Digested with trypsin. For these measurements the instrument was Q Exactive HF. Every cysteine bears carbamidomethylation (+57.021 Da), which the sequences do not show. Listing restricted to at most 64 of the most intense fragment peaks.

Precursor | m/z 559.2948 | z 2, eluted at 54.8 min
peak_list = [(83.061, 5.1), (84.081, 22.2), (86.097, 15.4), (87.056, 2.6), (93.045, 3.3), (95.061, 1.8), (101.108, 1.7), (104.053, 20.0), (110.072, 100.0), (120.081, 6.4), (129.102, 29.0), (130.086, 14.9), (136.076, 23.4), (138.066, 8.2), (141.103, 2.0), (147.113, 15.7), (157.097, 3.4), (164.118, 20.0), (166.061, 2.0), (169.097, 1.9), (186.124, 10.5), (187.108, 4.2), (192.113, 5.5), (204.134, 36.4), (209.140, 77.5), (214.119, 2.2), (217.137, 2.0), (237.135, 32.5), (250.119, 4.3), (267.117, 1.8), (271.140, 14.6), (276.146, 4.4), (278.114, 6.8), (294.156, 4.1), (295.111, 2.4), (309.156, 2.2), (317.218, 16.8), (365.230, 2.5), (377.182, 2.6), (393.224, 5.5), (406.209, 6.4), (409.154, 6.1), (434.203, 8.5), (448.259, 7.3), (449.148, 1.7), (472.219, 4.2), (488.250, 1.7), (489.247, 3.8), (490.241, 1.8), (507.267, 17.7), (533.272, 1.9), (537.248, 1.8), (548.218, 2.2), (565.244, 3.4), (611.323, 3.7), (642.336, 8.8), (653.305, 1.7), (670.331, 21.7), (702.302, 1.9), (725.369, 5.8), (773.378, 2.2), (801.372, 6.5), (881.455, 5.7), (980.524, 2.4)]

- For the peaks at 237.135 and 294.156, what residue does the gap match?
  Here the gap is 57.021, a match for glycine (G) with its residue mass of 57.021.

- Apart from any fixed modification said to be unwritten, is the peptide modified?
  No, none.

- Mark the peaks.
  y1	147.11
y2	204.13
y3	317.22
y4	448.26
y5	611.32
y6	725.37
y8	881.46
y9	980.52
b2	237.14
b3	294.16
b4	393.22
b5	507.27
b6	670.33
b7	801.37
y1-H2O	129.10
y1-NH3	130.09
y2-H2O	186.12
y2-NH3	187.11
b3-H2O	276.15
b5-NH3	490.24
b6-NH3	653.31
a2	209.14
a4	365.23
a6	642.34
a7	773.38
int(VG)	157.10
int(VN)	214.12
int(NY-CO)	250.12
int(YM-CO)	267.12
int(GVN)	271.14
int(NY)	278.11
int(YM)	295.11
int(VNY)	377.18
int(NYM)	409.15
int(GVNY)	434.20
imm(K-NH3)	84.08
imm(L/I)	86.10
imm(N)	87.06
imm(K)	101.11
imm(M)	104.05
imm(H)	110.07
imm(Y)	136.08

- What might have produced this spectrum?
  HVGVNYMLGK (confidence 99%)